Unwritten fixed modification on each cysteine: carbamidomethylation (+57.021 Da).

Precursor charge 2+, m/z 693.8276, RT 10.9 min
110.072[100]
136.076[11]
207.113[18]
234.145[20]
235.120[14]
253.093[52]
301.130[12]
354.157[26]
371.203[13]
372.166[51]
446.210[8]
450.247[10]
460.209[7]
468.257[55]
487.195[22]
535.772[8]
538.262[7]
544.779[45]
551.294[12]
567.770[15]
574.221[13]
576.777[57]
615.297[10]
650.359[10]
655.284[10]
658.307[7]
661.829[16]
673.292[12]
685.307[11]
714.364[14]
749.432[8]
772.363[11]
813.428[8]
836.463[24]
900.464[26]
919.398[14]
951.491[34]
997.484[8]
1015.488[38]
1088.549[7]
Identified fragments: 110.072 imm(H) | 136.076 imm(Y) | 207.113 a2 | 234.145 y2 | 235.120 int. PH | 253.093 int. HD | 301.130 int. YH | 354.157 b3-H2O | 371.203 y3 | 372.166 b3 | 450.247 y4-H2O | 468.257 y4 | 487.195 b4 | 544.779 y10-CH4SO(2+) | 551.294 y5-CH4SO | 567.770 y10-H2O(2+) | 574.221 b5 | 576.777 y10(2+) | 615.297 y5 | 650.359 y6-CH4SO | 655.284 b6-H2O | 658.307 y11(2+) | 661.829 prec-CH4SO(2+) | 673.292 b6 | 685.307 prec-NH3(2+) | 714.364 y6 | 749.432 y7-CH4SO | 772.363 b7 | 813.428 y7 | 836.463 y8-CH4SO | 900.464 y8 | 919.398 b8 | 951.491 y9-CH4SO | 997.484 y9-H2O | 1015.488 y9 | 1088.549 y10-CH4SO
Best hit: AYHDSVVM(+15.99)PHSK (99%)
Chemical formula: C60H91N17O19S; Calculated mass: 1385.6398 Da; Intensity explained: 96%; Backbone bonds with an ion: 10 of 11; Protein match: Small ribosomal subunit protein uS8 (rpsH, Q0RRQ7); Species: Frankia alni; Residues the ladder does not order: S11-K12

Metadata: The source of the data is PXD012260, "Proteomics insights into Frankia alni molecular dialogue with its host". Origin (species): Frankia alni ACN14a. The sample: strain: ACN14a. The peptides result from digestion with trypsin. MS used: Q Exactive.